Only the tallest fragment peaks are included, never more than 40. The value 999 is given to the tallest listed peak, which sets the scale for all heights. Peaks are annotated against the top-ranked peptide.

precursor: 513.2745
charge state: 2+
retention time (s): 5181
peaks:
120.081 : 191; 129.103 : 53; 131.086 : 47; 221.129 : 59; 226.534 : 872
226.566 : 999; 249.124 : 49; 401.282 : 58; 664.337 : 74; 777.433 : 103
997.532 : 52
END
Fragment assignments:
- 664.337: y5
- 777.433: y6 +I
- 249.124: b2 +FT
- 221.129: a2
- 120.081: imm F
Putative peptide: FTINDLFR (fairly high)
Precursor neutral mass: 1024.534 Da

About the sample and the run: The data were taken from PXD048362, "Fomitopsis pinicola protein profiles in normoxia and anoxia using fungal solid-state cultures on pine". Sample: Fomitopsis pinicola. Proteins were subjected to digestion with trypsin. Measurements were performed with Orbitrap Exploris 480 as the instrument.